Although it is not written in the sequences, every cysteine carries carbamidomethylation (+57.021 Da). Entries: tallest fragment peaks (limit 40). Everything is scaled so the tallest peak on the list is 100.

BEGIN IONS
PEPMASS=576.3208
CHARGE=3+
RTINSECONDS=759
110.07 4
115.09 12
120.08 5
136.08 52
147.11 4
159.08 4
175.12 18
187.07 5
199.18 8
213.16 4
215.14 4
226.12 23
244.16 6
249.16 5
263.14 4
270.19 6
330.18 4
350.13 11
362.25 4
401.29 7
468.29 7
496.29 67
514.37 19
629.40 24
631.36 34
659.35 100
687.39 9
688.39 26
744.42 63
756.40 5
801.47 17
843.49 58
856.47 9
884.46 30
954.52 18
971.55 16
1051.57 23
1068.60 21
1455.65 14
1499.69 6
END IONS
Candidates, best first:
- RLPEYPQVDDLLLR (prob. 99%)
Calculated mass: 1725.9414 Da | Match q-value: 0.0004
Fragment ions: {"imm Y": 136.08, "y1": 175.12, "int(PQ)": 226.12, "b2": 270.19, "b5++": 330.18, "y3": 401.29, "a4": 468.29, "b4": 496.29, "y4": 514.37, "y5": 629.40, "a5": 631.36, "b5": 659.35, "y6": 744.42, "b6": 756.40, "y7": 843.49, "a7": 856.47, "b7": 884.46, "y8-NH3": 954.52, "y8": 971.55, "y9-NH3": 1051.57, "y9": 1068.60}

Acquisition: Peptides were generated by digestion with trypsin. Recorded on Orbitrap Fusion Lumos.